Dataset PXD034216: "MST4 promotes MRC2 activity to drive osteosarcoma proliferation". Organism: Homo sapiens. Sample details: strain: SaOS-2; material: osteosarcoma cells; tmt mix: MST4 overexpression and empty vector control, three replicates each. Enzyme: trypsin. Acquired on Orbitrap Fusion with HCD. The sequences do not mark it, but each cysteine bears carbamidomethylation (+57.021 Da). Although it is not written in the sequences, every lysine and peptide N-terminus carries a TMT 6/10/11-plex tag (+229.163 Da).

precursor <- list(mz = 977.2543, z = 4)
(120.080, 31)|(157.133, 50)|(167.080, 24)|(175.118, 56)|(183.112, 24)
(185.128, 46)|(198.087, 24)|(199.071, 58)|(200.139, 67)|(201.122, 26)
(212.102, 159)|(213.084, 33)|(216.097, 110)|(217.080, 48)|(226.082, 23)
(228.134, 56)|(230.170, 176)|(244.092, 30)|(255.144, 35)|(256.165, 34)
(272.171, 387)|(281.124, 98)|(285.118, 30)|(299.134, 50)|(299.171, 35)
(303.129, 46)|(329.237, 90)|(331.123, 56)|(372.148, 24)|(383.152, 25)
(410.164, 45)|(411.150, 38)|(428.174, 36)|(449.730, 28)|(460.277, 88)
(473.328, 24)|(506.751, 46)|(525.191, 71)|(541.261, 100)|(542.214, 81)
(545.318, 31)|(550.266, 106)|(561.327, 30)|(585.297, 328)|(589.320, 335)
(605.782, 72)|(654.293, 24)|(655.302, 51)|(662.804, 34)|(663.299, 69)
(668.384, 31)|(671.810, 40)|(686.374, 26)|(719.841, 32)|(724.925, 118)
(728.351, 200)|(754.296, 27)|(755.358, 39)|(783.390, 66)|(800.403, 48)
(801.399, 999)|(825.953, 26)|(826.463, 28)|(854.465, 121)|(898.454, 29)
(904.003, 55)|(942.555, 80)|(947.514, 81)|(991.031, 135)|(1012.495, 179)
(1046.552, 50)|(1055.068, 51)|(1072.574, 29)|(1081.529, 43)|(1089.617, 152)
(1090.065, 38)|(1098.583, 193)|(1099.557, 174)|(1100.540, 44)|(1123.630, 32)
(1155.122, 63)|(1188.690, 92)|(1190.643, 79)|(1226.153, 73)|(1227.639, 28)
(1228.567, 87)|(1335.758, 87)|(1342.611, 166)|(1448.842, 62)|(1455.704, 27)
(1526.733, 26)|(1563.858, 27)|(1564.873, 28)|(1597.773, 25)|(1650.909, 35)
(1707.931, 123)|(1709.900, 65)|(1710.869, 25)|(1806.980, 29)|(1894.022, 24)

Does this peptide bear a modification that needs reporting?
None to report.

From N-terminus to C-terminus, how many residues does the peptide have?
The peptide has 32 residues.

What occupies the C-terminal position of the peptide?
Arginine, symbol R.

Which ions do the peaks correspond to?
120.080: imm F; 157.133: internal IA-CO; 175.118: y(1)+; 183.112: internal IS-H2O; 185.128: internal IA; 198.087: internal SQ-H2O; 199.071: internal SE-H2O; 200.139: internal NI-CO; 201.122: internal IS; 212.102: internal PN; 213.084: internal PD; 216.097: internal SQ; 217.080: internal SE; 226.082: internal EN-H2O; 228.134: internal NI; 230.170: tag ion; 244.092: internal EN; 255.144: y(2)-NH3+; 256.165: internal IAA; 272.171: y(2)+; 281.124: internal PNS-H2O; 285.118: internal SQS-H2O; 299.134: internal PNS; 299.171: internal NIA; 303.129: internal SQS; 329.237: b(1)+; 331.123: internal NSE; 428.174: internal PNSE; 460.277: b(2)+; 545.318: y(7)++; 561.327: a(3)+; 585.297: y(5)+; 589.320: b(3)+; 655.302: internal PNSENI; 668.384: y(9)++; 686.374: b(4)+; 724.925: y(10)++; 783.390: b(5)-H2O+; 801.399: b(5)+; 825.953: y(12)++; 854.465: y(13)++; 898.454: b(6)+; 904.003: y(14)++; 942.555: y(6)+; 947.514: y(15)++; 991.031: y(16)++; 1012.495: b(7)+; 1046.552: y(17)-NH3++; 1055.068: y(17)++; 1089.617: y(7)+; 1090.065: y(18)-NH3++; 1098.583: y(18)++; 1155.122: y(19)++; 1188.690: y(8)+; 1190.643: y(20)++; 1226.153: y(21)++; 1228.567: b(9)+; 1335.758: y(9)+; 1342.611: b(10)+; 1448.842: y(10)+; 1455.704: b(11)+; 1526.733: b(12)+; 1563.858: y(11)+; 1564.873: y(11)+ isotope; 1597.773: b(13)+; 1650.909: y(12)+; 1707.931: y(13)+; 1710.869: b(14)+; 1806.980: y(14)+; 1894.022: y(15)+

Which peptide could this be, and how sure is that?
VMEPDPNSENIAAISQSSVGSDLFVFKPSEPR
Probability correct: 99%

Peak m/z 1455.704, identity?
The ion b(11)+ accounts for m/z 1455.704: the first 11 residues (VMEPDPNSENI), charge 1+.

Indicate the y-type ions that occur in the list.
y1, y2, y5, y6, y7, y8, y9, y10, y11, y12, y13, y14, y15, y16, y17, y18, y19, y20 and y21.

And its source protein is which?
WD repeat-containing protein 75 (WDR75, Q8IWA0), residues 585 to 616.

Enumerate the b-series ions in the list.
b1, b2, b3, b4, b5, b6, b7, b9, b10, b11, b12, b13 and b14.